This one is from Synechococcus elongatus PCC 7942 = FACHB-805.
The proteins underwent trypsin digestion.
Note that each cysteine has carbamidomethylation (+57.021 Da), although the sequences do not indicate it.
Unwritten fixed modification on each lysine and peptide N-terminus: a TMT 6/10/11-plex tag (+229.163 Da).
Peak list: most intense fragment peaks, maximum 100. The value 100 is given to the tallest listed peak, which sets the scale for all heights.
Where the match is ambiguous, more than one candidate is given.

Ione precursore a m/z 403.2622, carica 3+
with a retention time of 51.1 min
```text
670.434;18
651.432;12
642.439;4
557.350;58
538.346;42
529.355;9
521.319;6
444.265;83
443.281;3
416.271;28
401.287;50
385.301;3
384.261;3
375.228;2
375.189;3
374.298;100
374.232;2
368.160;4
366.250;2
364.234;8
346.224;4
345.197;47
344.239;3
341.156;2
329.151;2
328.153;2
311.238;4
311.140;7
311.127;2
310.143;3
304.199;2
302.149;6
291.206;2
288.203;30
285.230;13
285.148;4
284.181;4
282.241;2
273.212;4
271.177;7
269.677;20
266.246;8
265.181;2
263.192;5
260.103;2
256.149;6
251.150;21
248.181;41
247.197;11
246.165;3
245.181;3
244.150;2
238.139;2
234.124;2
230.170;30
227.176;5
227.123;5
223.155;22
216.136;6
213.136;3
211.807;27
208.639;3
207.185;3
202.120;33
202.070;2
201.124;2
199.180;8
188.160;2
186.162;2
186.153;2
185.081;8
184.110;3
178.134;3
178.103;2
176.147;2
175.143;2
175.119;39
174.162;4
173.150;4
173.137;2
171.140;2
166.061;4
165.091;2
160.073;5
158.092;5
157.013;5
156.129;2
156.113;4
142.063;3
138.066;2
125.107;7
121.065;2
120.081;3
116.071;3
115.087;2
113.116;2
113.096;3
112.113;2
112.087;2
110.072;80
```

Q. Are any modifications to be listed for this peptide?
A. No, none to report.

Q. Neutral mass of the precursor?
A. The value is 1206.765 Da, the product of (m/z − 1.00728) and 3.

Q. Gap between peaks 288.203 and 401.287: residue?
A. The observed gap, 113.084, agrees with the residue mass of leucine or isoleucine (L/I), 113.084.

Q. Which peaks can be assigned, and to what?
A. y1 = 175.119, y2 = 288.203, y3 = 401.287, y4 = 538.346, y4++ = 269.677, y5 = 651.432, b1 = 345.197, b2 = 444.265, b3 = 557.350, b4 = 670.434, y1-NH3 = 158.092, y2-NH3 = 271.177, y3-NH3 = 384.261, y4-NH3 = 521.319, a2 = 416.271, a3 = 529.355, a4 = 642.439, internal IL-CO = 199.180, internal LH-CO = 223.155, internal IL = 227.176, internal LH = 251.150, internal ILH = 364.234, Imm-H = 110.072, Imm-R-NH3 = 112.087, cleaved tag = 230.170

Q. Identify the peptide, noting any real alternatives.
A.
1. DVILHIIR	0.99